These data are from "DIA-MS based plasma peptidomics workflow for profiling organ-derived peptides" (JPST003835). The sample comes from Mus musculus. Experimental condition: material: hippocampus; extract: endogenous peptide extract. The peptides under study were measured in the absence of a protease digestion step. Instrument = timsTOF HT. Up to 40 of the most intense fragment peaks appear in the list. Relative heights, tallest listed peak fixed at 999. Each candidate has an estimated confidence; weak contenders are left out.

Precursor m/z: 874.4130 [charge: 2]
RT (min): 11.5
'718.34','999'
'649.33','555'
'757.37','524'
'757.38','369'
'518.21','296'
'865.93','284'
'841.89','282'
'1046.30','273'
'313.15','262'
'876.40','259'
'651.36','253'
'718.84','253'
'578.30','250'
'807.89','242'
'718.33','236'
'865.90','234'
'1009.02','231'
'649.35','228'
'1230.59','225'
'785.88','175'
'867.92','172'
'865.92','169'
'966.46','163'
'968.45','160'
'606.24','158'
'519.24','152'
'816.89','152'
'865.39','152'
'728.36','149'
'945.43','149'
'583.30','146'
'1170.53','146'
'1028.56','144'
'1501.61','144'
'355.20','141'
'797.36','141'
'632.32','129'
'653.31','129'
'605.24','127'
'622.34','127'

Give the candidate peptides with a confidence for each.
PGASPPAAPGPKDSPGETD 99%

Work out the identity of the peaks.
b(4): 313.15
y(5): 518.21
b(7): 578.30
y(6): 605.24
b(8): 649.33
y(15)²⁺: 718.34
b(17)²⁺: 757.37
y(17)²⁺: 797.36
b(18)²⁺: 807.89
y(18)-H2O²⁺: 816.89
precursor-H2O²⁺: 865.39
precursor-NH3²⁺: 865.90
y(9): 945.43
b(12): 1028.56
y(12): 1170.53
b(14): 1230.59

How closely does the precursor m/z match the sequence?
The calculated m/z is 874.4103, so the error is +3.1 ppm.

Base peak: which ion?
Ion y(15)²⁺ is the peak at m/z 718.34: the last 15 residues (PPAAPGPKDSPGETD), charge 2+.